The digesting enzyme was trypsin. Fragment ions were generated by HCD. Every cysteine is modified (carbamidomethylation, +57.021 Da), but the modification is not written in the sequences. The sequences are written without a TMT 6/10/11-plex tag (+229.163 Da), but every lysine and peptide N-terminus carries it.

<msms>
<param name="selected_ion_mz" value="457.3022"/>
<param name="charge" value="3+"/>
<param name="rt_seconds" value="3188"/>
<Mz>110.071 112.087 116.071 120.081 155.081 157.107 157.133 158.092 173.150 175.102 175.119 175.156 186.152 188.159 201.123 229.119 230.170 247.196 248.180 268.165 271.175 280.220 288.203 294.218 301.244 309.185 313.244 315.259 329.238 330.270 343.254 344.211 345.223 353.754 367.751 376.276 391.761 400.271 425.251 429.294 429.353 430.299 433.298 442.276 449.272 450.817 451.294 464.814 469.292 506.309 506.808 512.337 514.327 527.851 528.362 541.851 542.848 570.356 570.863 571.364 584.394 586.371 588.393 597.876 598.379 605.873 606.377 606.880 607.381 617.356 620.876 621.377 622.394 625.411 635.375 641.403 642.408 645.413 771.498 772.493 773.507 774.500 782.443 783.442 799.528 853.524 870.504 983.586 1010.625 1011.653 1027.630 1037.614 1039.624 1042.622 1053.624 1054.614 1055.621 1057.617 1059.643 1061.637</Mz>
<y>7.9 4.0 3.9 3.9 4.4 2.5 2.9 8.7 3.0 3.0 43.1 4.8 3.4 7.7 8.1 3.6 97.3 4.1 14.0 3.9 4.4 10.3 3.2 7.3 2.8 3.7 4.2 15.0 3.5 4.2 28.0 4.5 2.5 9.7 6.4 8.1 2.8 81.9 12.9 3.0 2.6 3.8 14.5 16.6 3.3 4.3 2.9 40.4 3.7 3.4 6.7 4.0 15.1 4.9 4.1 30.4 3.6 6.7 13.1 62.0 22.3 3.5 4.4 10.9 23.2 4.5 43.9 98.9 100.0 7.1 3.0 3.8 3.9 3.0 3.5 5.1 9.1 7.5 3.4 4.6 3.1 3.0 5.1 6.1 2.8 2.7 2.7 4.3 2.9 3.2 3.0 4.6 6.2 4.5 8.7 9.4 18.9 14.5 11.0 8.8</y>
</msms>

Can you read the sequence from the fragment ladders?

The neutral mass is 1368.885 Da for the 3+ precursor at m/z 457.3022.

y series from the C-terminal end, starting value H2O + H+ (19.018):
y1 175.119: +156.101 = R
y2 288.203: +113.084 = L/I
y3 345.223: +57.020 = G
y4 442.276: +97.053 = P
y5 799.528: +357.252 = K(+229.16)
From the last y ion to the intact peptide (MH+): 570.36 = a gap that this step does not resolve

b series read N-terminus first; origin at a proton (1.007):
b1 343.254: +342.247 = L/I with the terminal +229.16
b3 571.364: +228.110 = maybe D + L/I, or E + V, or M + P; order not shown

The steps fix L(228.110 Da)KPGLR, where a mass stands for residues that they leave open. Each L may be isoleucine.

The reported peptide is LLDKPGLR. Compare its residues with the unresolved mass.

228.110: LD, 228.111 by calculation
Calculated mass 1368.886 Da; observed 1368.885 Da.

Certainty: 99%
Marked peaks: {"immonium R-NH3": 112.087, "y1-H2O": 157.107, "y1-NH3": 158.092, "y1": 175.119, "tag ion": 230.170, "int. PGL": 268.165, "y2-NH3": 271.175, "y2": 288.203, "a1": 315.259, "b1": 343.254, "y3": 345.223, "y5-NH3 2+": 391.761, "y5 2+": 400.271, "y4-NH3": 425.251, "y4": 442.276, "y6-NH3 2+": 449.272, "precursor-H2O 3+": 451.294, "b4 2+": 464.814, "int. KPG": 512.337, "y7 2+": 514.327, "b6 2+": 541.851, "b3": 571.364, "int. LDK": 586.371, "y5": 799.528, "y7-NH3": 1010.625}